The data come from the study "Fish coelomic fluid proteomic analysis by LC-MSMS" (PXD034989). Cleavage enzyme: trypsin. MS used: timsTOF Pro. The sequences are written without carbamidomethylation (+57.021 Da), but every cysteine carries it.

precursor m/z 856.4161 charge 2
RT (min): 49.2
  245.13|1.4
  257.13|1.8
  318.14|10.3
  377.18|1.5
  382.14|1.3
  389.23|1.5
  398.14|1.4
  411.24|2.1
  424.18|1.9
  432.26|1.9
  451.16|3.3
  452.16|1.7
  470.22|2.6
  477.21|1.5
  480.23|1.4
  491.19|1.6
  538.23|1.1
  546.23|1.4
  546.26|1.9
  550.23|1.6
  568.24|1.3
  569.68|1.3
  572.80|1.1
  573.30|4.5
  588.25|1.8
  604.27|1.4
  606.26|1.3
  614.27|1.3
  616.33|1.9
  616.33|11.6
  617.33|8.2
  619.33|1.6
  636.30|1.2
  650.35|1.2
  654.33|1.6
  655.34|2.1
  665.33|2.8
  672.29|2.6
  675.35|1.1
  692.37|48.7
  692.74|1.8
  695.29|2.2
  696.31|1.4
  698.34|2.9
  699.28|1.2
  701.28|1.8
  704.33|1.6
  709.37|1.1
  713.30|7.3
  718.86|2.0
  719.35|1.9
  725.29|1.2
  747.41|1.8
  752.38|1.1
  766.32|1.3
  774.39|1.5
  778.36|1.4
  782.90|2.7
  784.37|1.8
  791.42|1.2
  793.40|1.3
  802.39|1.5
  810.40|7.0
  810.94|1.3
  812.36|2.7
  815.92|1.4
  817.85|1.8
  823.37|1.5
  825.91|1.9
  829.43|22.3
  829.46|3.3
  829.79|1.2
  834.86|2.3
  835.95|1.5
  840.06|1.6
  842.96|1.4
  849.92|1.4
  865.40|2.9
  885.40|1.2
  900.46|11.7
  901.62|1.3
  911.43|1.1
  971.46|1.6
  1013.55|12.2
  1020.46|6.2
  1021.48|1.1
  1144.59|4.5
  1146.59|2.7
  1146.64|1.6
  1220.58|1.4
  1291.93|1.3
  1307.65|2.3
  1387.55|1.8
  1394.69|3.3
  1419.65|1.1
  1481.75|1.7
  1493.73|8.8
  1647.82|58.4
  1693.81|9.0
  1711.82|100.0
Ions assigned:
b3+ 318.14
int(SYM) 382.14
y4+ 432.26
b5-H2O+ 550.23
b5+ 568.24
y10++ 572.80
y11++ 654.33
y6-NH3+ 675.35
y6+ 692.37
b6+ 699.28
y14-NH3++ 774.39
y14++ 782.90
a7+ 784.37
b7+ 812.36
y7+ 829.43
b8-H2O+ 865.40
y8+ 900.46
y9+ 1013.55
b9+ 1020.46
y10+ 1144.59
y11+ 1307.65
y12+ 1394.69
y13+ 1493.73
prec+ 1711.82
Assignment: M(ox)AVSYMLAHPYGVTR, confident
Molecular formula: C76H118N20O21S2; Precursor error: -2.6 ppm; Cleavages seen: 10 of 14; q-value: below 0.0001; Observed mass: 1710.818 Da; Residues the ladder does not order: P10-Y11, G12-R15